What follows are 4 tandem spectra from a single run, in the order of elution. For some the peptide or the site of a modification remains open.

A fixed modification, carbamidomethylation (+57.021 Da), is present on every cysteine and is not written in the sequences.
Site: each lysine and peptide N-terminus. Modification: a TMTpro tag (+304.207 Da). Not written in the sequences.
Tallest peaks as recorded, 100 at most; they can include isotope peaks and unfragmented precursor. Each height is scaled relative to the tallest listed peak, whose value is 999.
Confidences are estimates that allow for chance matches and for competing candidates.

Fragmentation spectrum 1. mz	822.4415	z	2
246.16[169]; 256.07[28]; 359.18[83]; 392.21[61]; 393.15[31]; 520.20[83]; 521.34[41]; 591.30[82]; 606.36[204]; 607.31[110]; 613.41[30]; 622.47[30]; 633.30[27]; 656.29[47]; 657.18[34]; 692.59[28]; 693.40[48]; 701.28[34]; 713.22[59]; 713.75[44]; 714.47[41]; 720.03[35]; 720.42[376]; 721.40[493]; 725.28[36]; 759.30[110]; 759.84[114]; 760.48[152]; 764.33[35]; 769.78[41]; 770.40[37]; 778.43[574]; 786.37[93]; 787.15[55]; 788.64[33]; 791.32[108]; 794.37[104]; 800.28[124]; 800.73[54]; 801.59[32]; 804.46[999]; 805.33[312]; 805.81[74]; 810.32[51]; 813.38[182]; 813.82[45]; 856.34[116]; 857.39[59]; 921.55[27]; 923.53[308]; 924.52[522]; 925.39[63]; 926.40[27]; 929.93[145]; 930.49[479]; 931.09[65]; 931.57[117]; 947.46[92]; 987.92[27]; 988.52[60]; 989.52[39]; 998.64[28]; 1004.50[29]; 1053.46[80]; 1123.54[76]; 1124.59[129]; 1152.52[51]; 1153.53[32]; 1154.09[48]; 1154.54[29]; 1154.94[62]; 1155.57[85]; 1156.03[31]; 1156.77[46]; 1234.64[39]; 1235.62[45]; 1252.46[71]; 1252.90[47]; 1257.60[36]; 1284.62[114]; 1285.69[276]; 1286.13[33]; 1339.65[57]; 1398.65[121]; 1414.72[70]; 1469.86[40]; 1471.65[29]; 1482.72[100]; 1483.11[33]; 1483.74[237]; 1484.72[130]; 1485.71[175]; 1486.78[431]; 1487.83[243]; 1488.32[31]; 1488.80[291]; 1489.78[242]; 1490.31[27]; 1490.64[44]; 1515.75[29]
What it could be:
  SQAEPLGPAEPSR with an M+1 precursor - 65%
Fragment matches:
b6: 930.49
b4: 720.42
y9: 923.53
b5-17: 800.28
b10: 1284.62
b9: 1155.57
y3: 359.18
b2: 520.20
b3: 591.30
y11: 1123.54
b1: 392.21
y6: 656.29
y12-17: 1234.64

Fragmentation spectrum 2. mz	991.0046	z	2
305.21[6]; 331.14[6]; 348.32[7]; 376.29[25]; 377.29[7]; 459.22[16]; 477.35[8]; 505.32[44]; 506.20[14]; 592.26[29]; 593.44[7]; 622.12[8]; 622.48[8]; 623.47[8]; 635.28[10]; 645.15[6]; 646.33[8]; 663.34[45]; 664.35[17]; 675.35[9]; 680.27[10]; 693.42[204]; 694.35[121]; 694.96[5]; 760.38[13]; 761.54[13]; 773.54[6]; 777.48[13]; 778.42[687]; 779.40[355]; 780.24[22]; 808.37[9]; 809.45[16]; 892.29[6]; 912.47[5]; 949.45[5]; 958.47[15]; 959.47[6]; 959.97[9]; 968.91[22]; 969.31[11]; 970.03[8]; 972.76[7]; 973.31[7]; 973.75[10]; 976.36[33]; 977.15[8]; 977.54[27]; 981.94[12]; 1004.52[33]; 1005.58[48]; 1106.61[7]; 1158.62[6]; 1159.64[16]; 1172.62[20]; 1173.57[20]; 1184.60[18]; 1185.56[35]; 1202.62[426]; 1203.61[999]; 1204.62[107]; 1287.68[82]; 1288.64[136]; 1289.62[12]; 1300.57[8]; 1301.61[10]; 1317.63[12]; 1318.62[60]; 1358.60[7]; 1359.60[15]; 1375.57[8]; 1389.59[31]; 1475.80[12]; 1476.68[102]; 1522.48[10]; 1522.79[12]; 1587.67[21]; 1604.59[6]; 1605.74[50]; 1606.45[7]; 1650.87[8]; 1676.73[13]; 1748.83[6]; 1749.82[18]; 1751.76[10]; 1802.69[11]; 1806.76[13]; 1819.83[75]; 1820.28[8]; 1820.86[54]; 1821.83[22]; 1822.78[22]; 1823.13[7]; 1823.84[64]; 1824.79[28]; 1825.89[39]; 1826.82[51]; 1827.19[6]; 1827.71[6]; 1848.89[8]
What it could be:
  AESADPTPVDAYGAVGR with an M+1 precursor - 99%
Formula: C79[13C]7H135N21[15N]2O30; Monoisotopic mass: 1978.9921 Da; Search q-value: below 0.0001; Source protein: S-adenosyl methyltransferase (KY5_6583c, A0A291QIR1)
Fragment matches:
b5: 778.42
y12: 1202.62
b5 isotope: 779.40
y7: 693.42
y7 isotope: 694.35
b10: 1287.68
b4: 663.34
b2: 505.32
y12-17: 1185.56
y10: 1004.52
b7: 976.36
b3: 592.26
b1: 376.29
y16-17: 1587.67
b4 isotope: 664.35
b2 isotope: 506.20
b1 isotope: 377.29
b3 isotope: 593.44

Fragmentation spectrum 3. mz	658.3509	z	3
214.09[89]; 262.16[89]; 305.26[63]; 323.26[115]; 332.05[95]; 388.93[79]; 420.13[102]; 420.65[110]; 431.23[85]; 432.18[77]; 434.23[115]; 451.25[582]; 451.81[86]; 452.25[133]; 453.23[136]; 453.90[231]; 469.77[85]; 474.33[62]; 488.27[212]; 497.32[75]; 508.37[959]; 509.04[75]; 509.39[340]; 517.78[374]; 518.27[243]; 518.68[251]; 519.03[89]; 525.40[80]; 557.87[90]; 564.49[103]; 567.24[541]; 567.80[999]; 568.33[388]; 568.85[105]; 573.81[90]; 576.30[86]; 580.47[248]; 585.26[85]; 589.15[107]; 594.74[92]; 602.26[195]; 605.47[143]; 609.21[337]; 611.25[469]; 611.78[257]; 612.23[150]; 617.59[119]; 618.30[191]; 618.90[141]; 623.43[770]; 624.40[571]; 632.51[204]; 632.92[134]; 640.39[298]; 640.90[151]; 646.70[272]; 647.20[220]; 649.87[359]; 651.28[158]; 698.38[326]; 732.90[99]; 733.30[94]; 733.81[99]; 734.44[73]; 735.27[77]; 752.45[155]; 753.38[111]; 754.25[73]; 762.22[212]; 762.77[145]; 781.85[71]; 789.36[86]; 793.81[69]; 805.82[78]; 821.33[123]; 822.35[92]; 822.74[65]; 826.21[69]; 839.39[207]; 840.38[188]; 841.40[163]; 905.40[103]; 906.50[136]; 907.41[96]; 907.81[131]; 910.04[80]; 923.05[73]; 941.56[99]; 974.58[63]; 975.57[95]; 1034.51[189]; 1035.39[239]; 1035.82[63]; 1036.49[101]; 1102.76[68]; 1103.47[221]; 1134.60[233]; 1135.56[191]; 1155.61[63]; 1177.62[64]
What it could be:
  ESLGDVEVSEDGK with an M+1 precursor - 99%
Formula: C71[13C]14H140N16[15N]4O32; Monoisotopic mass: 1971.0294 Da; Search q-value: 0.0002; Source protein: SD-repeat containing protein B domain-containing protein (KY5_0206c, A0A291Q152)
Fragment matches:
b8^2+: 567.80
y2: 508.37
y3: 623.43
y1: 451.25
b9^2+: 611.25
b7^2+: 517.78
y5: 839.39
b7: 1034.51
y4: 752.45
b6^2+: 453.23
b1: 434.23
b6: 905.40
b11^2+: 732.90
y6^2+: 469.77
b7-18^2+: 509.04

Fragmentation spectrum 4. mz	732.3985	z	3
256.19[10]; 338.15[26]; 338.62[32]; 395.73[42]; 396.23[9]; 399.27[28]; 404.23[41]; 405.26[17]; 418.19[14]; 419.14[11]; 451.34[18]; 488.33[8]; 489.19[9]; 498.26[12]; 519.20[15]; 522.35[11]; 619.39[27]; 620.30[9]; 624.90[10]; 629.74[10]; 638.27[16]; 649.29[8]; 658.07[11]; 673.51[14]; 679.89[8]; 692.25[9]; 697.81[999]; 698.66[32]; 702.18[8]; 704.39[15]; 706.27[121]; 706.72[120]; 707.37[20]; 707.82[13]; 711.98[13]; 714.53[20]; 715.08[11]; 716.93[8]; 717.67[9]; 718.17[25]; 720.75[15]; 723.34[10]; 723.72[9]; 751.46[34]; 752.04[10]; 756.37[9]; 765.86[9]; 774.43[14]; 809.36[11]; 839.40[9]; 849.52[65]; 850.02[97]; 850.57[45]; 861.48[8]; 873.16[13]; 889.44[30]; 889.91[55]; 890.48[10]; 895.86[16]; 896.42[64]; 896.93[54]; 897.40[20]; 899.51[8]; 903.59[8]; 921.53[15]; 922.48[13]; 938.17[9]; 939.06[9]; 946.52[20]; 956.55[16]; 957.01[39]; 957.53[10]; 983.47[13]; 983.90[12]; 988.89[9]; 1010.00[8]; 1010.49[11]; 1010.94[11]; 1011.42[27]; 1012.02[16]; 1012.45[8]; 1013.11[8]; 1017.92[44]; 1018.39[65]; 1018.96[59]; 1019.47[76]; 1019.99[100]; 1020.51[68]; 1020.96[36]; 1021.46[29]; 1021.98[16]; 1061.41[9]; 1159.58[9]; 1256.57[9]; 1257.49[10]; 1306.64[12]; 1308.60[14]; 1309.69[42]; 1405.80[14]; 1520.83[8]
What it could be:
  IGVVTFPGTLDDRDTQR with an M+1 precursor - 90%
Formula: C89[13C]7H157N25[15N]2O31; Monoisotopic mass: 2193.1714 Da; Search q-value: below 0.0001; Source protein: Phosphoribosylformylglycinamidine synthase subunit PurQ (purQ, A0A291QBR7)
Fragment matches:
y6^2+: 395.73
y3: 404.23
b12-18^2+: 751.46
y5^2+: 338.15
b15^2+: 946.52

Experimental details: This one is from Streptomyces formicae. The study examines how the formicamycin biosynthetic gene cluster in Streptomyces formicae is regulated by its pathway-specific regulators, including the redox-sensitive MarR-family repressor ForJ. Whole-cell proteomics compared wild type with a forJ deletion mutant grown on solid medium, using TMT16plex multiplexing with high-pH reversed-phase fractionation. Recorded for this sample: material: whole-cell biomass; medium: SFM agar; time: 5 days growth. Proteins were cut into peptides with trypsin. Precursors were fragmented using CID; instrument: Orbitrap Eclipse. Fragments were measured at unit resolution, so match them within 0.5 m/z.